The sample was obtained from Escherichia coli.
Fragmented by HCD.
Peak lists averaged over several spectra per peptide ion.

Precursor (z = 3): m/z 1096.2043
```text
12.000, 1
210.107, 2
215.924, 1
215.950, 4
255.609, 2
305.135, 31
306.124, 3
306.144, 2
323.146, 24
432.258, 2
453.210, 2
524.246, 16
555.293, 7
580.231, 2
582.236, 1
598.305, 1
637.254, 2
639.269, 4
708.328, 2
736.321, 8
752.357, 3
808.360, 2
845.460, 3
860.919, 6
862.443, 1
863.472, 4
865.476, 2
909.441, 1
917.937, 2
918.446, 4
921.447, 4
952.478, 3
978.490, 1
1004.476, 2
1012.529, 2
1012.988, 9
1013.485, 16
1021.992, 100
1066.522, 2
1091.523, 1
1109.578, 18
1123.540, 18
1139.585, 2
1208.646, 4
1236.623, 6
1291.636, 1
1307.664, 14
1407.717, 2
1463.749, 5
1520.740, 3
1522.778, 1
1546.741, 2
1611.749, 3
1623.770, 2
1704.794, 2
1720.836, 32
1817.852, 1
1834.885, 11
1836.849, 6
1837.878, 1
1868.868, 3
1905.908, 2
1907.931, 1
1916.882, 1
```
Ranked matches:
* EFAEPAC(+57.02)VIVKHANPC(+57.02)GVAIGNSILDAYDR (0.99)
Mods: carbamidomethylation on C7 and carbamidomethylation on C16; Elemental formula: C143H224N40O45S2; Share of listed intensity explained: 67%; Bonds covered: 15 of 29; Protein's organism: Escherichia coli
What each peak is:
| m/z | ion |
|---|---|
| 1021.992 | y19 2+ |
| 1720.836 | y16 |
| 323.146 | int. HAN |
| 1123.540 | y10 |
| 524.246 | y4 |
| 1013.485 | y19-NH3 2+ |
| 1307.664 | y12 |
| 1834.885 | y17 |
| 1012.988 | y19-H2O 2+ |
| 1236.623 | y11 |
| 860.919 | y16 2+ |
| 1463.749 | y14 |
| 639.269 | y5 |
| 918.446 | y17 2+ 13C |
| 752.357 | y6 |
| 952.478 | y8 |
| 917.937 | y17 2+ |
| 1066.522 | y9 |
| 1905.908 | y18 |
| 1623.770 | y15 |
| 453.210 | y3 |
| 1817.852 | y17-NH3 |
| 909.441 | y17-NH3 2+ |
| 598.305 | int. PC(+57.02)GVAI |